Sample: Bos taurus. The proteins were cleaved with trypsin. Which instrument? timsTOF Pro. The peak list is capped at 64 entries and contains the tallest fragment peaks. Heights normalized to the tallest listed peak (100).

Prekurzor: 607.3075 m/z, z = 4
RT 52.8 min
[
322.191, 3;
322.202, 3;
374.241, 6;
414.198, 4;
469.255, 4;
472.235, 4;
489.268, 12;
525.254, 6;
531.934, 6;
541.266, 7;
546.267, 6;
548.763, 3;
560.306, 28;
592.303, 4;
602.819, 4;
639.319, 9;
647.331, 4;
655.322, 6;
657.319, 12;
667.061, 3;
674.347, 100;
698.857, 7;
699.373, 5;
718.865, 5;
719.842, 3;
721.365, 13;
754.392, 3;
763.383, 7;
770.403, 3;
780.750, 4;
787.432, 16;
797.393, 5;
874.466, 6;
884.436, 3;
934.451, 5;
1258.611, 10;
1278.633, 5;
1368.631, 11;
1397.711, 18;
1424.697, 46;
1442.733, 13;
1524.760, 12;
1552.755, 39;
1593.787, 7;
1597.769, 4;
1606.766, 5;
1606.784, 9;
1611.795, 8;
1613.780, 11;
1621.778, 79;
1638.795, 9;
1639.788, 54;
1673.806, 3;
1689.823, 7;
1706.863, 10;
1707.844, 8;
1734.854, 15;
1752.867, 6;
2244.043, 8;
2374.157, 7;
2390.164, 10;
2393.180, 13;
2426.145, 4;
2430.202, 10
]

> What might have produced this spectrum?
ALHFEGVEIHSGFQSLNADINK (confidence 0.99)

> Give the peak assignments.
322.19 [b(3)], 374.24 [y(3)], 414.20 [int. LNAD], 469.26 [b(4)], 489.27 [y(4)], 560.31 [y(5)], 639.32 [b(12)++], 647.33 [y(12)++], 655.32 [b(6)], 657.32 [y(6)-NH3], 674.35 [y(6)], 754.39 [b(7)], 770.40 [y(7)-NH3], 787.43 [y(7)], 874.47 [y(8)], 1424.70 [b(13)], 1524.76 [a(14)], 1552.76 [b(14)], 1611.80 [a(15)], 1621.78 [b(15)-H2O], 1639.79 [b(15)], 1734.85 [b(16)-H2O], 1752.87 [b(16)]

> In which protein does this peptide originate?
Leukocyte elastase inhibitor (SERPINB1, Q1JPB0), residues 57 to 78.

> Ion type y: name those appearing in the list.
y3, y4, y5, y6, y7, y8 and y12.

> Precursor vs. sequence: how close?
Error -0.7 ppm vs. calculated m/z 607.3079.